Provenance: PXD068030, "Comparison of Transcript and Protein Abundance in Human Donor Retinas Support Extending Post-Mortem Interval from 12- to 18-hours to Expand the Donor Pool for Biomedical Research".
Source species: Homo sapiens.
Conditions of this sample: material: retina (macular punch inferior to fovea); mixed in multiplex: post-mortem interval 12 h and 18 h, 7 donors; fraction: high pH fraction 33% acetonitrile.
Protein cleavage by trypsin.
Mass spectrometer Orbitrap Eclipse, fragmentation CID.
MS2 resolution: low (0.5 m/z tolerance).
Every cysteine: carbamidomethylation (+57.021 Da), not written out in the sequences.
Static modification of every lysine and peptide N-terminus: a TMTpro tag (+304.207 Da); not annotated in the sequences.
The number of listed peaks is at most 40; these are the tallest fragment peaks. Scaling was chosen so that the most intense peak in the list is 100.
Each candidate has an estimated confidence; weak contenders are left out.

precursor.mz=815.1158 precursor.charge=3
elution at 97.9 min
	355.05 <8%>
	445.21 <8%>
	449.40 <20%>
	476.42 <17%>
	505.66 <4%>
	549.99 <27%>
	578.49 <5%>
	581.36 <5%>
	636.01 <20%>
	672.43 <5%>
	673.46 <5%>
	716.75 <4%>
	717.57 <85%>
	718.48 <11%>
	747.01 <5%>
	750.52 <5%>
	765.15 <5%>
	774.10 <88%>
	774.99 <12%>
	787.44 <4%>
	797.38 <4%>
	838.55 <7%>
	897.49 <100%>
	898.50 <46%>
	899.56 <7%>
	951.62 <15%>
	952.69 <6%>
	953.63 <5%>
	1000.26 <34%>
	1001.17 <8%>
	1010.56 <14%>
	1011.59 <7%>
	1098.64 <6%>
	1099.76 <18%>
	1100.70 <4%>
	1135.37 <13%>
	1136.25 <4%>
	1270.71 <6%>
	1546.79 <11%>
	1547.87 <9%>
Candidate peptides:
- VSYALLFGDYLPQNIQAAR (fairly high, 90%)
Formula: C107[13C]7H176N26[15N]2O31; Error: +1.0 ppm; Share of listed intensity explained: 85%; Neutral mass: 2442.326 Da
Interpreted peaks:
445.21,y4
672.43,y6
897.49,y8
449.40,y8(2+)
1010.56,y9
505.66,y9(2+)
747.01,y13(2+)
838.55,b5
951.62,b6
476.42,b6(2+)
1098.64,b7
549.99,b7(2+)
1270.71,b9
717.57,b10(2+)
1546.79,b11
774.10,b11(2+)
1000.26,b15(2+)
1099.76,b17(2+)
1135.37,b18(2+)
765.15,b11-H2O(2+)
636.01,b9(2+) or y11-H2O(2+)
898.50,y8+i
952.69,b6+i
1547.87,b11+i